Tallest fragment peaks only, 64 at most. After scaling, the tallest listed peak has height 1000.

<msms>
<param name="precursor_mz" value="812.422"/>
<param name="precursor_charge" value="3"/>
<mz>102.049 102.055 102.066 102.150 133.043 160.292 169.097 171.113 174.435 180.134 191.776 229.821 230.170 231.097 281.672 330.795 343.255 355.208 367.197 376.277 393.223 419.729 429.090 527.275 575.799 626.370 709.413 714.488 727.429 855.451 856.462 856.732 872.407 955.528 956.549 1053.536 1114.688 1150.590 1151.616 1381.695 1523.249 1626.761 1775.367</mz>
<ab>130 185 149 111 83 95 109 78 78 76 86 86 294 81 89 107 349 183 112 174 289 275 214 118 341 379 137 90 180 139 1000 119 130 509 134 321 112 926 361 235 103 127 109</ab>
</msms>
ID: (tmt)-LPADTEVVC(cam)APPTAYIDFAR
Est. probability: 0.90
Next best: none close
Modified residues: a TMT 6/10/11-plex tag on the N-terminus and carbamidomethylation on C9
Monoisotopic mass: 2434.2405 Da
Intensity explained: 58%
Cleavages seen: 7 of 19
Measured neutral mass: 2434.244 Da
Order not shown by the fragments: P2-D4, T5-E6, V8-A10, P12-D17, F18-R20
Peak identities: 856.462 [b6+], 1150.590 [y10+], 955.528 [b7+], 626.370 [b4+], 343.255 [b1+], 575.799 [y10++], 1053.536 [y9+], 230.170 [intact tag], 393.223 [y3+], 102.055 [imm(E)], 709.413 [b5-H2O+], 527.275 [y9++], 367.197 [int. APPT], 169.097 [int. PA], 133.043 [imm(C(cam))], 231.097 [int. TE]

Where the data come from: The sample was obtained from Rattus norvegicus. Sample conditions: strain: INS-1E; material: cell lysate; medium: Krebs-Ringer bicarbonate HEPES buffer; multiplexed conditions: high glucose 16.7 mM and low glucose 2.5 mM at 5, 30 and 60 min. Cleaved with trypsin. The data come from LTQ Orbitrap Elite.